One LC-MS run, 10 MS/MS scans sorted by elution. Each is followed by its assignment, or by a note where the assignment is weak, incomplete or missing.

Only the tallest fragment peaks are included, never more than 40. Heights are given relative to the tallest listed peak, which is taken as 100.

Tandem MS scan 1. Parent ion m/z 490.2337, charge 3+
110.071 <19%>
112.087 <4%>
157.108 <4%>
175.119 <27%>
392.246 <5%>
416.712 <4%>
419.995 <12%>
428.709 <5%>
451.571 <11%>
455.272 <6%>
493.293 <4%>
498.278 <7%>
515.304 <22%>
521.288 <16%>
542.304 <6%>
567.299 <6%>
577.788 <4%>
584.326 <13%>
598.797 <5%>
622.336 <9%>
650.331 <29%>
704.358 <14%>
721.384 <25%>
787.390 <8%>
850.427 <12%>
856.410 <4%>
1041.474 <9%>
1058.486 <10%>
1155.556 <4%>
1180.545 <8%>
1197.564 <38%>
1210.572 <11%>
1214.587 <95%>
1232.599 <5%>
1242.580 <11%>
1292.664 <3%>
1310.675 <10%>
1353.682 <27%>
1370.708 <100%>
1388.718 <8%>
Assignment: [TMTpro]-SEEHS[Phospho]PSRR
Estimated probability: 99%
Close rivals: none close
Modified residues: a TMTpro tag on the N-terminus and phosphorylation on S5
Theoretical neutral mass: 1467.6792 Da
Explained intensity: 35%
Order not shown by the fragments: P6-R8
Fragment assignments:
110.071 <19%> <Imm-H>
112.087 <4%> <Imm-R-NH3>
157.108 <4%> <y1-H2O>
175.119 <27%> <y1>
392.246 <5%> <b1>
416.712 <4%> <n/a>
419.995 <12%> <n/a>
428.709 <5%> <b5-H3PO4++>
451.571 <11%> <n/a>
455.272 <6%> <n/a>
493.293 <4%> <a2>
498.278 <7%> <y4-NH3>
515.304 <22%> <y4>
521.288 <16%> <b2>
542.304 <6%> <n/a>
567.299 <6%> <n/a>
577.788 <4%> <n/a>
584.326 <13%> <y5-H3PO4>
598.797 <5%> <b8-H3PO4++>
622.336 <9%> <a3>
650.331 <29%> <b3>
704.358 <14%> <n/a>
721.384 <25%> <y6-H3PO4>
787.390 <8%> <b4>
850.427 <12%> <y7-H3PO4>
856.410 <4%> <b5-H3PO4>
1041.474 <9%> <n/a>
1058.486 <10%> <n/a>
1155.556 <4%> <n/a>
1180.545 <8%> <n/a>
1197.564 <38%> <n/a>
1210.572 <11%> <n/a>
1214.587 <95%> <n/a>
1232.599 <5%> <n/a>
1242.580 <11%> <n/a>
1292.664 <3%> <n/a>
1310.675 <10%> <n/a>
1353.682 <27%> <n/a>
1370.708 <100%> <n/a>
1388.718 <8%> <n/a>

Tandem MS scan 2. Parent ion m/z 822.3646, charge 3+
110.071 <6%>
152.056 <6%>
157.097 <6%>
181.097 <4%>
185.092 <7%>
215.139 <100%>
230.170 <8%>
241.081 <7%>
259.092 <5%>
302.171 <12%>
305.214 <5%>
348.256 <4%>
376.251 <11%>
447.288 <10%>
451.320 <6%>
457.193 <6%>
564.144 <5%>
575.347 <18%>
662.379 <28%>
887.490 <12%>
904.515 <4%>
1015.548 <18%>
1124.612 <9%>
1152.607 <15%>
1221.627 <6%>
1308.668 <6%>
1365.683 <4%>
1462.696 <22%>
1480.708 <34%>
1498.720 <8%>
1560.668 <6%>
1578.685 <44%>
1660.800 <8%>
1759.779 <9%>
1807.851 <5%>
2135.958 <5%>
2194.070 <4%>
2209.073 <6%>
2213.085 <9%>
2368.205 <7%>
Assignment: [TMTpro]-AAQSPQQHS[Phospho]SGDPTEEESPV
Estimated probability: 55%
Close rivals: [TMTpro]-AAQSPQQHSS[Phospho]GDPTEEESPV [45%]
From protein: Monocarboxylate transporter 1 (Slc16a1, P53986)
Fragment assignments (first sequence):
110.071 <6%> <Imm-H>
152.056 <6%> <n/a>
157.097 <6%> <int SP-CO>
181.097 <4%> <n/a>
185.092 <7%> <int SP>
215.139 <100%> <y2>
230.170 <8%> <n/a>
241.081 <7%> <int EE-H2O>
259.092 <5%> <int EE>
302.171 <12%> <y3>
305.214 <5%> <whole tag>
348.256 <4%> <a1>
376.251 <11%> <b1>
447.288 <10%> <b2>
451.320 <6%> <n/a>
457.193 <6%> <int PTEE>
564.144 <5%> <n/a>
575.347 <18%> <b3>
662.379 <28%> <b4>
887.490 <12%> <b6>
904.515 <4%> <n/a>
1015.548 <18%> <b7>
1124.612 <9%> <a8>
1152.607 <15%> <b8>
1221.627 <6%> <b9-H3PO4>
1308.668 <6%> <b10-H3PO4>
1365.683 <4%> <b11-H3PO4>
1462.696 <22%> <n/a>
1480.708 <34%> <b12-H3PO4>
1498.720 <8%> <n/a>
1560.668 <6%> <b12-H2O>
1578.685 <44%> <b12>
1660.800 <8%> <n/a>
1759.779 <9%> <n/a>
1807.851 <5%> <b15-H3PO4>
2135.958 <5%> <n/a>
2194.070 <4%> <n/a>
2209.073 <6%> <n/a>
2213.085 <9%> <n/a>
2368.205 <7%> <n/a>

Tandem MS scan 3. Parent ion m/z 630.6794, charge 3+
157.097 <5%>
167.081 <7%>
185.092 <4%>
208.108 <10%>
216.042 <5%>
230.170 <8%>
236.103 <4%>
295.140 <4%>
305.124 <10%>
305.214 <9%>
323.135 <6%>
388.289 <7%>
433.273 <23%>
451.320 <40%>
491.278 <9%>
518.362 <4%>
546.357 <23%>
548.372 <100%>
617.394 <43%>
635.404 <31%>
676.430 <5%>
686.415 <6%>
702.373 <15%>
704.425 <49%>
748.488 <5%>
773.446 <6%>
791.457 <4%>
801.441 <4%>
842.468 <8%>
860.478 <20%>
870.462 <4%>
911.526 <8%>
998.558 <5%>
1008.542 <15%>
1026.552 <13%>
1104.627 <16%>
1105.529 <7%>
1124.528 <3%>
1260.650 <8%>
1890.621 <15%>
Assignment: [TMTpro]-QIASSS[Phospho]PSLSPK[TMTpro]
Estimated probability: 95%
Close rivals: none close
Modified residues: a TMTpro tag on the N-terminus, phosphorylation on S6 and a TMTpro tag on K12
Theoretical neutral mass: 1889.0156 Da
Explained intensity: 68%
From protein: Protein TANC1 (Tanc1, Q0VGY8)
Order not shown by the fragments: S6-S8
Fragment assignments:
157.097 <5%> <int PS-CO>
167.081 <7%> <int PS-H2O>
185.092 <4%> <int PS>
208.108 <10%> <n/a>
216.042 <5%> <n/a>
230.170 <8%> <n/a>
236.103 <4%> <n/a>
295.140 <4%> <n/a>
305.124 <10%> <n/a>
305.214 <9%> <whole tag>
323.135 <6%> <n/a>
388.289 <7%> <n/a>
433.273 <23%> <b1>
451.320 <40%> <y1>
491.278 <9%> <n/a>
518.362 <4%> <a2>
546.357 <23%> <b2>
548.372 <100%> <y2>
617.394 <43%> <b3>
635.404 <31%> <y3>
676.430 <5%> <a4>
686.415 <6%> <b4-H2O>
702.373 <15%> <n/a>
704.425 <49%> <b4>
748.488 <5%> <y4>
773.446 <6%> <b5-H2O>
791.457 <4%> <b5>
801.441 <4%> <n/a>
842.468 <8%> <n/a>
860.478 <20%> <b6-H3PO4>
870.462 <4%> <n/a>
911.526 <8%> <n/a>
998.558 <5%> <n/a>
1008.542 <15%> <n/a>
1026.552 <13%> <n/a>
1104.627 <16%> <n/a>
1105.529 <7%> <n/a>
1124.528 <3%> <b8-H2O>
1260.650 <8%> <n/a>
1890.621 <15%> <n/a>

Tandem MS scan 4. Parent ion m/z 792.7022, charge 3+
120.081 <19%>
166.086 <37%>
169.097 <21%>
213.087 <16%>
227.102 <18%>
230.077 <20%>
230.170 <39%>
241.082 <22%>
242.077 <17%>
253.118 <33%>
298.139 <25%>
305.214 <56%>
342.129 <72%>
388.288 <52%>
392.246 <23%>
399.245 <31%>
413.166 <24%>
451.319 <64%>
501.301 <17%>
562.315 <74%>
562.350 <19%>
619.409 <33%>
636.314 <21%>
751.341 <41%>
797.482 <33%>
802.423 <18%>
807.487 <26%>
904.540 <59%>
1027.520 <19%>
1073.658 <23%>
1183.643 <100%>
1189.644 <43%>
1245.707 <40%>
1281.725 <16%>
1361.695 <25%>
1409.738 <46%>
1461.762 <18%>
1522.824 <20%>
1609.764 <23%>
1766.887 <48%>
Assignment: [TMTpro]-SST[Phospho]PK[TMTpro]GDM[Oxidation]SAVNDESF
Estimated probability: 45%
Close rivals: [TMTpro]-SS[Phospho]TPK[TMTpro]GDM[Oxidation]SAVNDESF [30%]; [TMTpro]-SSTPK[TMTpro]GDM[Oxidation]S[Phospho]AVNDESF [15%]
From protein: RING1 and YY1-binding protein (Rybp, Q8CCI5)
Fragment assignments (first sequence):
120.081 <19%> <Imm-F>
166.086 <37%> <y1>
169.097 <21%> <n/a>
213.087 <16%> <n/a>
227.102 <18%> <n/a>
230.077 <20%> <n/a>
230.170 <39%> <n/a>
241.082 <22%> <n/a>
242.077 <17%> <n/a>
253.118 <33%> <y2>
298.139 <25%> <n/a>
305.214 <56%> <whole tag>
342.129 <72%> <n/a>
388.288 <52%> <n/a>
392.246 <23%> <b1>
399.245 <31%> <n/a>
413.166 <24%> <n/a>
451.319 <64%> <n/a>
501.301 <17%> <n/a>
562.315 <74%> <b3-H3PO4>
562.350 <19%> <n/a>
619.409 <33%> <n/a>
636.314 <21%> <n/a>
751.341 <41%> <n/a>
797.482 <33%> <n/a>
802.423 <18%> <n/a>
807.487 <26%> <n/a>
904.540 <59%> <n/a>
1027.520 <19%> <n/a>
1073.658 <23%> <n/a>
1183.643 <100%> <n/a>
1189.644 <43%> <b5>
1245.707 <40%> <n/a>
1281.725 <16%> <n/a>
1361.695 <25%> <b7>
1409.738 <46%> <n/a>
1461.762 <18%> <n/a>
1522.824 <20%> <n/a>
1609.764 <23%> <n/a>
1766.887 <48%> <n/a>

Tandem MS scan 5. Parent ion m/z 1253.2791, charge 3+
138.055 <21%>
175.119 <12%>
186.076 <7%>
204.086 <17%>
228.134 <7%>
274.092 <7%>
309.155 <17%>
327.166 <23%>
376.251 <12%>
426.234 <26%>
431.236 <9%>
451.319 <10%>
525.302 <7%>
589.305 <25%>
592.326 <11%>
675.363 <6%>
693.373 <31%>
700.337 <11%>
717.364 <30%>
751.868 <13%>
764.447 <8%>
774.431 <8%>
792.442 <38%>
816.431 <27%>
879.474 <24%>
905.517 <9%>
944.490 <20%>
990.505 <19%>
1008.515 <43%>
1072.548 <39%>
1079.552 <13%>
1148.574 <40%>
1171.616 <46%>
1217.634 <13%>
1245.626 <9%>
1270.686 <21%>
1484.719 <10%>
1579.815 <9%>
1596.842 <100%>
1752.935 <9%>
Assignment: [TMTpro]-ASETVSEAS[Phospho]PSSTASQTGVPTQVVQQVQGTQQR
Estimated probability: 90%
Close rivals: none close
Modified residues: a TMTpro tag on the N-terminus and phosphorylation on S9
Theoretical neutral mass: 3756.8128 Da
Explained intensity: 87%
Order not shown by the fragments: S2-E3, S9-T17, G18-V19, P20-Q22, G29-T30
Fragment assignments:
138.055 <21%> <n/a>
175.119 <12%> <y1>
186.076 <7%> <n/a>
204.086 <17%> <n/a>
228.134 <7%> <int QV>
274.092 <7%> <n/a>
309.155 <17%> <int PTQ-H2O>
327.166 <23%> <int PTQ>
376.251 <12%> <b1>
426.234 <26%> <int VPTQ>
431.236 <9%> <y3>
451.319 <10%> <n/a>
525.302 <7%> <int PTQVV>
589.305 <25%> <y5>
592.326 <11%> <b3>
675.363 <6%> <b4-H2O>
693.373 <31%> <b4>
700.337 <11%> <y6-NH3>
717.364 <30%> <y6>
751.868 <13%> <n/a>
764.447 <8%> <a5>
774.431 <8%> <b5-H2O>
792.442 <38%> <b5>
816.431 <27%> <y7>
879.474 <24%> <b6>
905.517 <9%> <n/a>
944.490 <20%> <y8>
990.505 <19%> <b7-H2O>
1008.515 <43%> <b7>
1072.548 <39%> <y9>
1079.552 <13%> <b8>
1148.574 <40%> <b9-H3PO4>
1171.616 <46%> <y10>
1217.634 <13%> <n/a>
1245.626 <9%> <b10-H3PO4>
1270.686 <21%> <y11>
1484.719 <10%> <n/a>
1579.815 <9%> <y14-NH3>
1596.842 <100%> <y14>
1752.935 <9%> <y16>

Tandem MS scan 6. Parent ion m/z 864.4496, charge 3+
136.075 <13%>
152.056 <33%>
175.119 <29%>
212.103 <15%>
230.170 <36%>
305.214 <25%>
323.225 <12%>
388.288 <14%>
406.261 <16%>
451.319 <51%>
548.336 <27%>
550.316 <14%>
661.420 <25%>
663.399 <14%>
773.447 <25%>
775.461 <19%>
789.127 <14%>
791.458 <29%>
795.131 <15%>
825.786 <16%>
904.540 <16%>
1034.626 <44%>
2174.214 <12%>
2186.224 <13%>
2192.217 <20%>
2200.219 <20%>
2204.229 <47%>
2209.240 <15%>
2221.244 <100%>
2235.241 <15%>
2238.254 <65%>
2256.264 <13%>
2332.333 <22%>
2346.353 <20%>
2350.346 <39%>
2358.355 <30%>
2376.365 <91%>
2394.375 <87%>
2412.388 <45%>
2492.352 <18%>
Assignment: [TMTpro]-TGSLQLS[Phospho]STSIGTSS[Phospho]LK[TMTpro]R
Estimated probability: 15%
Close rivals: [TMTpro]-TGSLQLS[Phospho]STSIGTS[Phospho]SLK[TMTpro]R [15%]; [TMTpro]-TGSLQLSS[Phospho]TSIGTSS[Phospho]LK[TMTpro]R [10%]; [TMTpro]-TGSLQLSS[Phospho]TSIGTS[Phospho]SLK[TMTpro]R [10%]; something unlisted [50%]
Fragment assignments (first sequence):
136.075 <13%> <n/a>
152.056 <33%> <n/a>
175.119 <29%> <y1>
212.103 <15%> <n/a>
230.170 <36%> <n/a>
305.214 <25%> <whole tag>
323.225 <12%> <n/a>
388.288 <14%> <n/a>
406.261 <16%> <b1>
451.319 <51%> <n/a>
548.336 <27%> <n/a>
550.316 <14%> <b3>
661.420 <25%> <n/a>
663.399 <14%> <b4>
773.447 <25%> <b5-H2O>
775.461 <19%> <n/a>
789.127 <14%> <n/a>
791.458 <29%> <b5>
795.131 <15%> <n/a>
825.786 <16%> <n/a>
904.540 <16%> <b6>
1034.626 <44%> <y7-H3PO4>
2174.214 <12%> <n/a>
2186.224 <13%> <n/a>
2192.217 <20%> <n/a>
2200.219 <20%> <n/a>
2204.229 <47%> <n/a>
2209.240 <15%> <n/a>
2221.244 <100%> <n/a>
2235.241 <15%> <n/a>
2238.254 <65%> <n/a>
2256.264 <13%> <n/a>
2332.333 <22%> <n/a>
2346.353 <20%> <n/a>
2350.346 <39%> <n/a>
2358.355 <30%> <n/a>
2376.365 <91%> <n/a>
2394.375 <87%> <n/a>
2412.388 <45%> <n/a>
2492.352 <18%> <n/a>

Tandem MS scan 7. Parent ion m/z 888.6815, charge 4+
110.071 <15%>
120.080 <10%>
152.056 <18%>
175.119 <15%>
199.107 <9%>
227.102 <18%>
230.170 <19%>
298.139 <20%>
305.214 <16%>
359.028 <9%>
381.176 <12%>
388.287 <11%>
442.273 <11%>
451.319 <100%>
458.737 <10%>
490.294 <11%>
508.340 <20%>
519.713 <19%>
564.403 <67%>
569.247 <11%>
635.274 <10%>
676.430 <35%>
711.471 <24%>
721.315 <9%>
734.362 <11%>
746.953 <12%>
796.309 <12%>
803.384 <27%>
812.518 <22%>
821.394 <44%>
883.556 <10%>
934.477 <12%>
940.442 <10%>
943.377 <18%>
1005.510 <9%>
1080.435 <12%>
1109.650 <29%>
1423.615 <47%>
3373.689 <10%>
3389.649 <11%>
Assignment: [TMTpro]-HSSTGDS[Phospho]VGGATPATGSVSGESEPEATFLK[TMTpro]
Estimated probability: 40%
Close rivals: [TMTpro]-HSS[Phospho]TGDSVGGATPATGSVSGESEPEATFLK[TMTpro] [20%]; [TMTpro]-HS[Phospho]STGDSVGGATPATGSVSGESEPEATFLK[TMTpro] [15%]; [TMTpro]-HSST[Phospho]GDSVGGATPATGSVSGESEPEATFLK[TMTpro] [10%]
From protein: Capping protein-inhibiting regulator of actin dynamics (Cracd, Q5PR69)
Fragment assignments (first sequence):
110.071 <15%> <Imm-H>
120.080 <10%> <Imm-F>
152.056 <18%> <n/a>
175.119 <15%> <n/a>
199.107 <9%> <int TP>
227.102 <18%> <int EP>
230.170 <19%> <n/a>
298.139 <20%> <int PEA>
305.214 <16%> <whole tag>
359.028 <9%> <n/a>
381.176 <12%> <n/a>
388.287 <11%> <n/a>
442.273 <11%> <b1>
451.319 <100%> <y1>
458.737 <10%> <n/a>
490.294 <11%> <n/a>
508.340 <20%> <n/a>
519.713 <19%> <b7-H2O++>
564.403 <67%> <y2>
569.247 <11%> <b8-H2O++>
635.274 <10%> <b10++>
676.430 <35%> <n/a>
711.471 <24%> <y3>
721.315 <9%> <b12++>
734.362 <11%> <n/a>
746.953 <12%> <n/a>
796.309 <12%> <n/a>
803.384 <27%> <n/a>
812.518 <22%> <y4>
821.394 <44%> <n/a>
883.556 <10%> <y5>
934.477 <12%> <n/a>
940.442 <10%> <n/a>
943.377 <18%> <n/a>
1005.510 <9%> <n/a>
1080.435 <12%> <n/a>
1109.650 <29%> <y7>
1423.615 <47%> <b12-H2O>
3373.689 <10%> <n/a>
3389.649 <11%> <n/a>

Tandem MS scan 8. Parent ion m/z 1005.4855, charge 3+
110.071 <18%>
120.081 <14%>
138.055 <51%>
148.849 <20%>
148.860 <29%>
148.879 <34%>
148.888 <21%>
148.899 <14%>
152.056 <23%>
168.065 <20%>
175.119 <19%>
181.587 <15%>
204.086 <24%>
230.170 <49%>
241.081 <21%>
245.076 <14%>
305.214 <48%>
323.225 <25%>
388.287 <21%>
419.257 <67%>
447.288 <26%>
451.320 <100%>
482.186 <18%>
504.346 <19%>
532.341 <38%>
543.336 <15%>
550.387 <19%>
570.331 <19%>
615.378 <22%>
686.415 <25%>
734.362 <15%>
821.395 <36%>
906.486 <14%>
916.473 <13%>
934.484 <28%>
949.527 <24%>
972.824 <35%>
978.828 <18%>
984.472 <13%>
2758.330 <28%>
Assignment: [TMTpro]-NLPSSMFVSSDDASRS[Phospho]PASGEGK[TMTpro]
Estimated probability: 35%
Close rivals: [TMTpro]-NLPSSMFVS[Phospho]SDDASRSPASGEGK[TMTpro] [5%]; [TMTpro]-NLPS[Phospho]SMFVSSDDASRSPASGEGK[TMTpro] [5%]; [TMTpro]-NLPSS[Phospho]MFVSSDDASRSPASGEGK[TMTpro] [5%]; something unlisted [50%]
Fragment assignments (first sequence):
110.071 <18%> <n/a>
120.081 <14%> <Imm-F>
138.055 <51%> <n/a>
148.849 <20%> <n/a>
148.860 <29%> <n/a>
148.879 <34%> <n/a>
148.888 <21%> <n/a>
148.899 <14%> <n/a>
152.056 <23%> <n/a>
168.065 <20%> <n/a>
175.119 <19%> <n/a>
181.587 <15%> <n/a>
204.086 <24%> <n/a>
230.170 <49%> <n/a>
241.081 <21%> <n/a>
245.076 <14%> <n/a>
305.214 <48%> <whole tag>
323.225 <25%> <n/a>
388.287 <21%> <n/a>
419.257 <67%> <b1>
447.288 <26%> <n/a>
451.320 <100%> <y1>
482.186 <18%> <n/a>
504.346 <19%> <a2>
532.341 <38%> <b2>
543.336 <15%> <n/a>
550.387 <19%> <n/a>
570.331 <19%> <n/a>
615.378 <22%> <n/a>
686.415 <25%> <n/a>
734.362 <15%> <n/a>
821.395 <36%> <n/a>
906.486 <14%> <n/a>
916.473 <13%> <n/a>
934.484 <28%> <n/a>
949.527 <24%> <y7>
972.824 <35%> <precursor-H3PO4+++>
978.828 <18%> <n/a>
984.472 <13%> <b16-H3PO4++>
2758.330 <28%> <n/a>

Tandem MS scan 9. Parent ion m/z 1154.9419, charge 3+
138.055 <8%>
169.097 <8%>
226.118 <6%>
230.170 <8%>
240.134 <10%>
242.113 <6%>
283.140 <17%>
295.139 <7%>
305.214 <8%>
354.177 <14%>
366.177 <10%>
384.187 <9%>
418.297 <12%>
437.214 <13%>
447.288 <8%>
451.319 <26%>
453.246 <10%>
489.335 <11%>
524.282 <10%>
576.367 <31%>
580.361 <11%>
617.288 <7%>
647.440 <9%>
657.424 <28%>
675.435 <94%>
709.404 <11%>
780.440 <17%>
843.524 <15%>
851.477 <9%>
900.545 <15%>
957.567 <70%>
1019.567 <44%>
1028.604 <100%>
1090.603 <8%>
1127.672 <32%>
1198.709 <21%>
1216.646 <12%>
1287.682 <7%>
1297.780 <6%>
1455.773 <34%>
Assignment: [TMTpro]-LASVPAGGAVAVSAAPGSAAPAAGS[Phospho]APAAAEEK[TMTpro]
Estimated probability: 99%
Close rivals: none close
Modified residues: a TMTpro tag on the N-terminus, phosphorylation on S25 and a TMTpro tag on K33
Theoretical neutral mass: 3461.8053 Da
Explained intensity: 91%
Order not shown by the fragments: P5-A6, S13-S25, P27-A28
Fragment assignments:
138.055 <8%> <n/a>
169.097 <8%> <int PA>
226.118 <6%> <int PAG>
230.170 <8%> <n/a>
240.134 <10%> <int AAP>
242.113 <6%> <int PGS>
283.140 <17%> <int PAGG>
295.139 <7%> <n/a>
305.214 <8%> <whole tag>
354.177 <14%> <int PAGGA>
366.177 <10%> <n/a>
384.187 <9%> <int PGSAA>
418.297 <12%> <b1>
437.214 <13%> <n/a>
447.288 <8%> <n/a>
451.319 <26%> <y1>
453.246 <10%> <y6-NH3++>
489.335 <11%> <b2>
524.282 <10%> <n/a>
576.367 <31%> <b3>
580.361 <11%> <y2>
617.288 <7%> <n/a>
647.440 <9%> <a4>
657.424 <28%> <b4-H2O>
675.435 <94%> <b4>
709.404 <11%> <y3>
780.440 <17%> <y4>
843.524 <15%> <b6>
851.477 <9%> <y5>
900.545 <15%> <b7>
957.567 <70%> <b8>
1019.567 <44%> <y7>
1028.604 <100%> <b9>
1090.603 <8%> <y8>
1127.672 <32%> <b10>
1198.709 <21%> <b11>
1216.646 <12%> <y10-H3PO4>
1287.682 <7%> <y11-H3PO4>
1297.780 <6%> <b12>
1455.773 <34%> <y13-H3PO4>

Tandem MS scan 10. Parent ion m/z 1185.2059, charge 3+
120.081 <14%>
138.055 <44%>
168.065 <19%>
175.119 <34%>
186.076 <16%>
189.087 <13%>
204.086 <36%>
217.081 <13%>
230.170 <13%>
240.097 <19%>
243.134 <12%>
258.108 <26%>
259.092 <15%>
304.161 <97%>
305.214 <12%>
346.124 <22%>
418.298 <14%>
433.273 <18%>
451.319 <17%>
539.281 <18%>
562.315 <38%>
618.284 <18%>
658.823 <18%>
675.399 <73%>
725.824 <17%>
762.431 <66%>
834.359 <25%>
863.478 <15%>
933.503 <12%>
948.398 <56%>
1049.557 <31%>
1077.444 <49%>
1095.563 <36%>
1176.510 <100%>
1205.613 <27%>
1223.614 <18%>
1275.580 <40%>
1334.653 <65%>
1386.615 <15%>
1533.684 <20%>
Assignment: [TMTpro]-QELSTS[Phospho]YQELSEELEQVVENSEQADER
Estimated probability: 95%
Close rivals: none close
Modified residues: a TMTpro tag on the N-terminus and phosphorylation on S6
Theoretical neutral mass: 3552.5953 Da
Explained intensity: 68%
From protein: Proton-activated chloride channel (Pacc1, Q9D771)
Order not shown by the fragments: S6-Q16, S21-E22, Q23-D25
Fragment assignments:
120.081 <14%> <n/a>
138.055 <44%> <n/a>
168.065 <19%> <n/a>
175.119 <34%> <y1>
186.076 <16%> <n/a>
189.087 <13%> <int ST>
204.086 <36%> <n/a>
217.081 <13%> <int SE>
230.170 <13%> <n/a>
240.097 <19%> <int QE-H2O>
243.134 <12%> <int EL>
258.108 <26%> <int QE>
259.092 <15%> <int EE>
304.161 <97%> <y2>
305.214 <12%> <whole tag>
346.124 <22%> <int SEE>
418.298 <14%> <n/a>
433.273 <18%> <b1>
451.319 <17%> <n/a>
539.281 <18%> <n/a>
562.315 <38%> <b2>
618.284 <18%> <y5>
658.823 <18%> <n/a>
675.399 <73%> <b3>
725.824 <17%> <n/a>
762.431 <66%> <b4>
834.359 <25%> <y7>
863.478 <15%> <b5>
933.503 <12%> <n/a>
948.398 <56%> <y8>
1049.557 <31%> <n/a>
1077.444 <49%> <y9>
1095.563 <36%> <b7-H3PO4>
1176.510 <100%> <y10>
1205.613 <27%> <n/a>
1223.614 <18%> <b8-H3PO4>
1275.580 <40%> <y11>
1334.653 <65%> <n/a>
1386.615 <15%> <y12-NH3>
1533.684 <20%> <n/a>

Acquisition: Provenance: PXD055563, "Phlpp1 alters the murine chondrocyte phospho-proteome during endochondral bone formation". Organism(s): Mus musculus. Conditions of this sample: material: chondrocytes; extract: phosphopeptide enriched (Fe-NTA); fraction: 02. Proteins were subjected to digestion with trypsin. Instrument = Orbitrap Fusion Lumos.